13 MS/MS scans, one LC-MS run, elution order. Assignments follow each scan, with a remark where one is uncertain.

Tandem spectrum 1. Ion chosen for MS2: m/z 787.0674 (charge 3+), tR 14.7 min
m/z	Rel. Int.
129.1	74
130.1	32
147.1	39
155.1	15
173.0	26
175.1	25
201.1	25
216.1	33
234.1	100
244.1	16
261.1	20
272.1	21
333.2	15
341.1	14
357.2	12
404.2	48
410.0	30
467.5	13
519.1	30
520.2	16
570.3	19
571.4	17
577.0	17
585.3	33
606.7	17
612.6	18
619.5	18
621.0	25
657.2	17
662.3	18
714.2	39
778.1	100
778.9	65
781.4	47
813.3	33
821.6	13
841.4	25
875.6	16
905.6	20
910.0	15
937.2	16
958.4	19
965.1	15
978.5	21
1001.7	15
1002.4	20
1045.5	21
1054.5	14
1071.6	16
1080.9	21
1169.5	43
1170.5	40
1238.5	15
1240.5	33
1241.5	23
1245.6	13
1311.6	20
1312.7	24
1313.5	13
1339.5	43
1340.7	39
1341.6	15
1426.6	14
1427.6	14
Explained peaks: nothing assigned
Hits: none found

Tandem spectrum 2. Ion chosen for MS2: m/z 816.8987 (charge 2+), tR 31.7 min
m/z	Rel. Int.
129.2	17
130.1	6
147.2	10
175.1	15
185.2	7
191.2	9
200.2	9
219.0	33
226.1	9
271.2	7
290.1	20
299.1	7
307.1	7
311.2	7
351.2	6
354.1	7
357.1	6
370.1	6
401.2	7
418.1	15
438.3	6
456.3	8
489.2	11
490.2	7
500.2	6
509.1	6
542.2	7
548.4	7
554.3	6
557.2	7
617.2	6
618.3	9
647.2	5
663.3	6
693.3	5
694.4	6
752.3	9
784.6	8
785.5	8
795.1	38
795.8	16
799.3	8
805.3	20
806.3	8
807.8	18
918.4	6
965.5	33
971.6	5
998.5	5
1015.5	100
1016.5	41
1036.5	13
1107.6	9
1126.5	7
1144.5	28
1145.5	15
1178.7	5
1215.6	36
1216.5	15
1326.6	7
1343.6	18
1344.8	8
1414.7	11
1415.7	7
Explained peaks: 175.1 -> y1 +R; 647.2 -> y5; 805.3 -> y7 +GT; 918.4 -> y8 +I; 1015.5 -> y9 +P; 1144.5 -> y10 +E; 1215.6 -> y11 +A; 1343.6 -> y12 +Q; 1414.7 -> y13 +A; 219.0 -> b2 +M(+15.99)A; 290.1 -> b3 +A; 418.1 -> b4 +Q; 489.2 -> b5 +A; 618.3 -> b6 +E; 1216.5 -> b12; 500.2 -> y4-H2O; 998.5 -> y9-NH3; 1126.5 -> y10-H2O; 1326.6 -> y12-NH3; 663.3 -> y12-H2O++; 401.2 -> b4-NH3; 191.2 -> a2; 807.8 -> parent-H2O++; 806.3 -> y7 isotope; 1016.5 -> y9 isotope; 1145.5 -> y10 isotope; 1344.8 -> y12 isotope; 1415.7 -> y13 isotope
Hits:
1) M(+15.99)AAQAEPIGTETLER: almost certain
Monoisotopic mass: 1631.7825 Da; Cleavages seen: 10 of 14; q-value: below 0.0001; From protein: Hemoglobin subunit zeta (Hbz, P06467); Order not shown by the fragments: M1-A2, G9-T10, E11-T12, L13-E14

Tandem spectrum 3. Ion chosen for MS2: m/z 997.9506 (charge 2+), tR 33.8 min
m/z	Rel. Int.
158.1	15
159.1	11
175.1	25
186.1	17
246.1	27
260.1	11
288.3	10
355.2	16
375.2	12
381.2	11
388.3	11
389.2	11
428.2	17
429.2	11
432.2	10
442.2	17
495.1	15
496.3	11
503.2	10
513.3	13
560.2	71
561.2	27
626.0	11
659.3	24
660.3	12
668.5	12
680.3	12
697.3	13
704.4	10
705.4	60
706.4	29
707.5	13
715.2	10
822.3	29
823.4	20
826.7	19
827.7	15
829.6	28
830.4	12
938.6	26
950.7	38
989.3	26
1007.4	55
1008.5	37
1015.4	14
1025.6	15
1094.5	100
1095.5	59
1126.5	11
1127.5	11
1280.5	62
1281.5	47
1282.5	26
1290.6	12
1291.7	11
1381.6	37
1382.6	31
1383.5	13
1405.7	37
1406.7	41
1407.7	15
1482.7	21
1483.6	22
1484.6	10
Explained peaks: nothing assigned
Hits: not identified

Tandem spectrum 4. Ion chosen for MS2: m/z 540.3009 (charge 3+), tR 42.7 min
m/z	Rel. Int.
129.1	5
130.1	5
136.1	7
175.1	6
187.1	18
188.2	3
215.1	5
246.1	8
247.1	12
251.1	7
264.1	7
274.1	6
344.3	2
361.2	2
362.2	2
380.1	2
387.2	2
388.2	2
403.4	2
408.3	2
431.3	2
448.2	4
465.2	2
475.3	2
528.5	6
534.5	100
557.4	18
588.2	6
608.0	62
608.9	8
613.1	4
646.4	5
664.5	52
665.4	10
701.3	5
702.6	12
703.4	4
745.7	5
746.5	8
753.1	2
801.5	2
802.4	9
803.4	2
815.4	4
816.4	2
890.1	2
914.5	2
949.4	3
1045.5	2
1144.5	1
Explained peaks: nothing assigned
Hits: not identified

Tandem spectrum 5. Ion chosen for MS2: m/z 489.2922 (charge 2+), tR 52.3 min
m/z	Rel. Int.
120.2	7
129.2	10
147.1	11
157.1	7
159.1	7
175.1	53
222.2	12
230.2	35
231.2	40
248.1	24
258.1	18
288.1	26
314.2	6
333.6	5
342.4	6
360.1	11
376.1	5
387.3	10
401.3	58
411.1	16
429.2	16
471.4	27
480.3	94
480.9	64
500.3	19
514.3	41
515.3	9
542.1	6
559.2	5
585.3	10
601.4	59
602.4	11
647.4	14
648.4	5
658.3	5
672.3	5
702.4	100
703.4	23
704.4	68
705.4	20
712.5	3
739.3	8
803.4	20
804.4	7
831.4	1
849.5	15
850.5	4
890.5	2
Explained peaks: 175.1 -> y1 +R; 387.3 -> y3 +IV; 500.3 -> y4 +L; 647.4 -> y5 +F; 704.4 -> y6 +G; 890.5 -> y8 +SV; 147.1 -> a2; 803.4 -> b8 or y7; 480.3 -> parent-H2O++; 120.2 -> imm F; 648.4 -> y5 isotope; 705.4 -> y6 isotope
Hits:
1) SSVGFLIVR: highly likely
Monoisotopic mass: 976.5706 Da; Cleavages seen: 6 of 8; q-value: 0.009; Order not shown by the fragments: S2-V3, I7-V8

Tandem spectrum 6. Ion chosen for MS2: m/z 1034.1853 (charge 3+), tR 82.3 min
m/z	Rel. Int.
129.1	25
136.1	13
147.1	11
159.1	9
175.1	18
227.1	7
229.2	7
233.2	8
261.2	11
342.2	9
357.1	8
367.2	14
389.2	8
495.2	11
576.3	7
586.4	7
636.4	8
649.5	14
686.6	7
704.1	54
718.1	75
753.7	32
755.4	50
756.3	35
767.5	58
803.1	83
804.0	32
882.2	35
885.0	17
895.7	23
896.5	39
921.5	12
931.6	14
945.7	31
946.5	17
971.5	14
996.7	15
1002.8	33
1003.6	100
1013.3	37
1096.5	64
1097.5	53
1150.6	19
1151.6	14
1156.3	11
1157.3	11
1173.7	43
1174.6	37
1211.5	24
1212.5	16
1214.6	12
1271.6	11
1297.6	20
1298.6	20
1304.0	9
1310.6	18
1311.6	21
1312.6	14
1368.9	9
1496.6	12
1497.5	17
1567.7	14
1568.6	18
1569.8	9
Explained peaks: 147.1 -> y1 +K; 367.2 -> y3 +GY; 495.2 -> y4 +K; 755.4 -> y6 +PY; 1096.5 -> y9 +PED; 1211.5 -> y10 +D; 1310.6 -> y11 +V; 1496.6 -> y12 +W; 1567.7 -> y13 +A; 996.7 -> y25+++; 1150.6 -> b10; 576.3 -> b10++; 1297.6 -> b11 +F; 649.5 -> b11++; 718.1 -> b12++ +H; 767.5 -> b13++ +V; 803.1 -> b14++ +A; 945.7 -> b16++ +WV; 1002.8 -> b17++ +D; 1173.7 -> b20++ +PED; 1304.0 -> b22++ +PY; 129.1 -> y1-H2O; 136.1 -> imm Y; 159.1 -> imm W; 1097.5 -> y9 isotope; 1151.6 -> b10 isotope; 1212.5 -> y10 isotope; 1298.6 -> b11 isotope; 1568.6 -> y13 isotope
Hits:
1) IGLAEEIRHMFHVAWVDPEDPYKGYK: almost certain
Monoisotopic mass: 3099.5277 Da; Cleavages seen: 13 of 25; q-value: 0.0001; From protein: Acetyl-CoA carboxylase 1 (Acaca, Q5SWU9); Order not shown by the fragments: G2-M10, P18-D20, P21-Y22, G24-Y25

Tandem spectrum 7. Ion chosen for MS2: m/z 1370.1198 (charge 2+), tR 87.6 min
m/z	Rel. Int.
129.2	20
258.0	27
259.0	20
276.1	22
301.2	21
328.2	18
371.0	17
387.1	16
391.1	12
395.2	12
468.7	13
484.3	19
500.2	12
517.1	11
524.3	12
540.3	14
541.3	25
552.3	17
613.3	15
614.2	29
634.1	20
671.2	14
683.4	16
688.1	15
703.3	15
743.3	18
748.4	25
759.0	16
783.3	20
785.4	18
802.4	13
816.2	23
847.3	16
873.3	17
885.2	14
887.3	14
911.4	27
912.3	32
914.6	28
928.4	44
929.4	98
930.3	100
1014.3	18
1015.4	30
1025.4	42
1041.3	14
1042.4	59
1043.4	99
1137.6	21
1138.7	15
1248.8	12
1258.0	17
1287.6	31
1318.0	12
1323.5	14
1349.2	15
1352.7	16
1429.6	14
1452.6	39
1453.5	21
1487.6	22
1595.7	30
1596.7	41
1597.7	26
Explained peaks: 276.1 -> y2 +EK; 391.1 -> y3 +D; 748.4 -> y6 +NWG; 847.3 -> y7 +V; 1287.6 -> y11; 1137.6 -> b11; 1323.5 -> b12 +W; 1452.6 -> b13 +E; 129.2 -> y1-H2O; 1138.7 -> b11 isotope; 1453.5 -> b13 isotope
Hits:
1) TFGFGAGREDVWEPDLDVNWGDEK: highly likely
Monoisotopic mass: 2738.2249 Da; Cleavages seen: 7 of 23; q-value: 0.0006; Order not shown by the fragments: T1-V11, P14-D17, N19-G21, E23-K24

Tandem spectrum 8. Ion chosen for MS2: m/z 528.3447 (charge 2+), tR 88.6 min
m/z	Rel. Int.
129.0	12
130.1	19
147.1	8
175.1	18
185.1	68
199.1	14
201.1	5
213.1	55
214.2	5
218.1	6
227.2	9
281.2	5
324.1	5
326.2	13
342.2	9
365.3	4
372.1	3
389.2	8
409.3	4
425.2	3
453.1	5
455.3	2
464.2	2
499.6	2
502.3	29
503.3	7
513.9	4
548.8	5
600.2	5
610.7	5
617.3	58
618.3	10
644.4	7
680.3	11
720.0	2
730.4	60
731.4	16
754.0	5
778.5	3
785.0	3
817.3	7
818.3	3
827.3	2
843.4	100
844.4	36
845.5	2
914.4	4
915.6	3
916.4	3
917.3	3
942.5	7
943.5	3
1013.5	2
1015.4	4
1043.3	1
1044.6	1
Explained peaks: 147.1 -> y1 +K; 617.3 -> y6; 730.4 -> y7 +I; 843.4 -> y8 +L; 942.5 -> y9 +V; 213.1 -> b2 +LV; 326.2 -> b3 +L; 129.0 -> y1-H2O; 130.1 -> y1-NH3; 600.2 -> y6-NH3; 185.1 -> a2; 618.3 -> y6 isotope; 731.4 -> y7 isotope; 844.4 -> y8 isotope; 943.5 -> y9 isotope
Hits:
1) LVLISGKPTK: more likely than not

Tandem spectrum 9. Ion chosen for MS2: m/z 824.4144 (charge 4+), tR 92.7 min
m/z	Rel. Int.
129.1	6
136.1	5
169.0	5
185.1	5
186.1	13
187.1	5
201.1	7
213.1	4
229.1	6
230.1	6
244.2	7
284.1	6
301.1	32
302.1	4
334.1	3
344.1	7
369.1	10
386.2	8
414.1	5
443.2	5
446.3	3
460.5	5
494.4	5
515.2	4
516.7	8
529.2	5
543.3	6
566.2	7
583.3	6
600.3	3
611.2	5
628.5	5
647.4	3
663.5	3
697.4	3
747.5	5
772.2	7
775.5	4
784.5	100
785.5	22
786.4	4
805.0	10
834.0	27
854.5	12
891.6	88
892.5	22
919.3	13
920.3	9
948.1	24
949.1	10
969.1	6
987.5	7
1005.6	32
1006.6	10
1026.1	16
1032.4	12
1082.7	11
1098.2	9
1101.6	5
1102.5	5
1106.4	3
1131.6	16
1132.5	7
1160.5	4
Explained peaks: 244.2 -> y2 +PK; 334.1 -> y5++ +EMY; 747.5 -> y14++; 805.0 -> y15++ +D; 854.5 -> y16++ +V; 1026.1 -> y19++ +DDL; 1082.7 -> y20++ +I; 414.1 -> b4; 529.2 -> b5 +D; 772.2 -> b8 +GEG; 919.3 -> b9 +F; 1032.4 -> b10 +I; 516.7 -> b10++; 1131.6 -> b11 +V; 136.1 -> imm Y; 920.3 -> b9 isotope; 1132.5 -> b11 isotope
Hits:
1) RAEGDGEGFIVIDDLVDTGGTAVAIREMYPK: highly likely
Monoisotopic mass: 3293.6238 Da; Cleavages seen: 12 of 30; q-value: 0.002; Order not shown by the fragments: R1-G4, G6-G8, D13-L15, T18-R26, E27-Y29, P30-K31

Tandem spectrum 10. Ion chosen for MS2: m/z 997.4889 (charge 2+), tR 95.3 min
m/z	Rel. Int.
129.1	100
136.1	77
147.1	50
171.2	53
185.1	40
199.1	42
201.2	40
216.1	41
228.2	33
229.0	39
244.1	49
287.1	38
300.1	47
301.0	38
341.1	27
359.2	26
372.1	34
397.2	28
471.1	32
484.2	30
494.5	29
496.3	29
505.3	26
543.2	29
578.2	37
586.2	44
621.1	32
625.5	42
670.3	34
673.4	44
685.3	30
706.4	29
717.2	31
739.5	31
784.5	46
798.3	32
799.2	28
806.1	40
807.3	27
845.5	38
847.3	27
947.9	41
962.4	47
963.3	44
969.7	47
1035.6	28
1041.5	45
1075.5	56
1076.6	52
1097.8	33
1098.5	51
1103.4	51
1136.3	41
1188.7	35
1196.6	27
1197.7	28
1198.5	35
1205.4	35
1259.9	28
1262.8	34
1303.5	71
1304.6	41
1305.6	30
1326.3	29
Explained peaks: 147.1 -> y1 +K; 505.3 -> y4 +NMI; 847.3 -> y7 +VQD; 962.4 -> y8 +D; 1075.5 -> y9 +L; 1188.7 -> y10 +I; 1303.5 -> y11 +D; 171.2 -> b2 +IG; 300.1 -> b3 +E; 578.2 -> b5 +YD; 136.1 -> imm Y; 1304.6 -> y11 isotope
Hits:
1) IGEYDIDILDVQDNMIK: almost certain
Monoisotopic mass: 1992.9714 Da; Cleavages seen: 10 of 16; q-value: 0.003; Order not shown by the fragments: I1-G2, Y4-D5, V11-D13, N14-I16

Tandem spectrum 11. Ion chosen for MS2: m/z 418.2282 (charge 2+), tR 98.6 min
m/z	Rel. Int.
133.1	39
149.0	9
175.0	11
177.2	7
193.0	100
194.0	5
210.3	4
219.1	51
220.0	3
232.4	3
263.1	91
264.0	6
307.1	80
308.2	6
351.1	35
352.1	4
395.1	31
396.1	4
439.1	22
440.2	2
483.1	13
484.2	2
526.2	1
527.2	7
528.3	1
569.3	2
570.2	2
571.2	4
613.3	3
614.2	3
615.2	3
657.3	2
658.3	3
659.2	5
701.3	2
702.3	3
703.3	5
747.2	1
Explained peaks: nothing assigned
Hits: no confident match

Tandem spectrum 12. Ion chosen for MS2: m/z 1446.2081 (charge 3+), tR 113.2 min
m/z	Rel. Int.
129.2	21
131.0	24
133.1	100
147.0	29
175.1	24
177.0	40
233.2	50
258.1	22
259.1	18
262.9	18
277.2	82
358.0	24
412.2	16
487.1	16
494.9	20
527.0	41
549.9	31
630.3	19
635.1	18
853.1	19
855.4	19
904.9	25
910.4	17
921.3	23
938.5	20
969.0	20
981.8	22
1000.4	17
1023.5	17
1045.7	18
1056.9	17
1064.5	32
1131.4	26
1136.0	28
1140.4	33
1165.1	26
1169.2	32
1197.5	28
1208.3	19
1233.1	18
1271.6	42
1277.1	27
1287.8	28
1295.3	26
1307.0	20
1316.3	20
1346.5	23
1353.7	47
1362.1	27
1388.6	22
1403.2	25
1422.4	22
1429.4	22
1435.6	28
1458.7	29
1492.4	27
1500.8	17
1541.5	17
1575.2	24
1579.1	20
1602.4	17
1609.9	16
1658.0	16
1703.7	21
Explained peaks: nothing assigned
Hits: unknown

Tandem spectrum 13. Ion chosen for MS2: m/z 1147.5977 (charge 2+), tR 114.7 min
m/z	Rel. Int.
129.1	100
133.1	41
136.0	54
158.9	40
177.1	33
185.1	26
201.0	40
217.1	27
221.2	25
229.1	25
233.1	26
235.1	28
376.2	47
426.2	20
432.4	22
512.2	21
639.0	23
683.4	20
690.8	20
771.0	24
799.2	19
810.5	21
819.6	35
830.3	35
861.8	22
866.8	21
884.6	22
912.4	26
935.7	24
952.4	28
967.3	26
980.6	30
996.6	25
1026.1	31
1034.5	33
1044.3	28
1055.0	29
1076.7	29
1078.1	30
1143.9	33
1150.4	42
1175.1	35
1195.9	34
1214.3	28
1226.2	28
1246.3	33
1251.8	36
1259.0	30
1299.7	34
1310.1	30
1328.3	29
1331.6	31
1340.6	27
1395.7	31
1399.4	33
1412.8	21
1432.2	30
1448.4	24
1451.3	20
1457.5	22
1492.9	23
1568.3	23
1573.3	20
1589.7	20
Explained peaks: nothing assigned
Hits: no peptide assigned

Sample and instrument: Proteolysis: trypsin. The spectra come from Orbitrap Fusion, and fragmentation was by HCD. Fragment masses are of low resolution, good to about 0.5 m/z.